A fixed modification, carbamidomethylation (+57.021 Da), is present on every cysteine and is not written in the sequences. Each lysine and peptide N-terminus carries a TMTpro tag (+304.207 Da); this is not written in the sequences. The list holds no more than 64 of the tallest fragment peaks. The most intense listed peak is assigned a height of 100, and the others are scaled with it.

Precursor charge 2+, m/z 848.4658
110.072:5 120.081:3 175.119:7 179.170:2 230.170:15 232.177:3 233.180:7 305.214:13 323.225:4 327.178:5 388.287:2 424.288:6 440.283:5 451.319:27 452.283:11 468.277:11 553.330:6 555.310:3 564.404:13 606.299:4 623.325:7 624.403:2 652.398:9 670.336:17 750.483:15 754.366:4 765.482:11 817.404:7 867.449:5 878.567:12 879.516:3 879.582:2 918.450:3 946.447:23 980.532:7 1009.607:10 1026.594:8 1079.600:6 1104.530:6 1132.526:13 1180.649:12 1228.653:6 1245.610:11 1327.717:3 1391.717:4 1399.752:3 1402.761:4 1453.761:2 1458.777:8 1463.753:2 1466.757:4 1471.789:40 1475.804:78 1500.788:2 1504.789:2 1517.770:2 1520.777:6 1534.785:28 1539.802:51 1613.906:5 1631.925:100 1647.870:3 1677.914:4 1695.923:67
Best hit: YSDFEWLK (very high)
Monoisotopic mass: 1694.9165 Da | Error: +0.3 ppm | Share of listed intensity explained: 32% | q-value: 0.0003 | From protein: Sorting nexin-12 (SNX12, A0A9F2KWH7) | Protein positions: 106-113 | Organism: Python bivittatus | Neutral mass: 1694.917 Da | Residues the ladder does not order: none
Peak identities: y1 = 451.319; y2 = 564.404; y3 = 750.483; y5 = 1026.594; y7 = 1228.653; b1 = 468.277; b2 = 555.310; b3 = 670.336; b4 = 817.404; b5 = 946.447; b6 = 1132.526; b7 = 1245.610; a1 = 440.283; a5 = 918.450; a6 = 1104.530; prec = 1695.923; imm(F) = 120.081; tag ion = 305.214

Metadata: The sample is from Python bivittatus. Experimental condition: material: heart ventricle tissue; mixed: pooled feeding timepoints (TMT multiplex). The peptides come from proteins digested with trypsin. The spectra were recorded on Q Exactive HF-X. Fragment peaks have been charge-reduced to 1+ wherever their charge could be determined.